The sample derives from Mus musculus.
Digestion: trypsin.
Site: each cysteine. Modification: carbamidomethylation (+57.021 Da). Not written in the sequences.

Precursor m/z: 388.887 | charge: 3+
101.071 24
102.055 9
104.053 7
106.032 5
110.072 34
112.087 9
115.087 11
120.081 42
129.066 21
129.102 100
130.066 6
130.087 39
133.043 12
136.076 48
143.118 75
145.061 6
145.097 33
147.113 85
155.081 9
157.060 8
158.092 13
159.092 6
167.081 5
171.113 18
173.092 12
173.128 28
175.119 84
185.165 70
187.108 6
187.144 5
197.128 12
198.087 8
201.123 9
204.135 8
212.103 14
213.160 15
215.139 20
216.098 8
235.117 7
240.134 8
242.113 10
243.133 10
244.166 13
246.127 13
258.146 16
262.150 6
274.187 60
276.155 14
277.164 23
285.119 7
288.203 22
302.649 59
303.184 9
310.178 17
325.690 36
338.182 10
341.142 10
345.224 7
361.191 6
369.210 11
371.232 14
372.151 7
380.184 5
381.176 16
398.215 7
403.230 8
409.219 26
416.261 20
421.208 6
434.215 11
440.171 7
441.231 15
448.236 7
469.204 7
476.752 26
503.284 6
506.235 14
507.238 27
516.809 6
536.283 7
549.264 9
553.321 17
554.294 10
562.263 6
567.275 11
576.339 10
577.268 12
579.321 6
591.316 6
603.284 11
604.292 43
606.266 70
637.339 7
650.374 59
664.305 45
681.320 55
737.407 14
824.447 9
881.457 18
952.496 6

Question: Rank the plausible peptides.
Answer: IVAGSSPHLQR (near certain)

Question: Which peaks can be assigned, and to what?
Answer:
- imm(Q), 101.071
- imm(H), 110.072
- imm(R-NH3), 112.087
- y1-NH3, 158.092
- y1, 175.119
- a2, 185.165
- int(AGS-H2O), 198.087
- b2, 213.160
- int(AGS), 216.098
- y4++, 277.164
- y5++, 325.690
- y6++, 369.210
- y3, 416.261
- y8++, 441.231
- y9++, 476.752
- y4, 553.321
- y5, 650.374
- y6, 737.407
- y8, 881.457
- y9, 952.496

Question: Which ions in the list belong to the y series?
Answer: y1, y3, y4, y5, y6, y8 and y9.

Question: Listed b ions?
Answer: b2.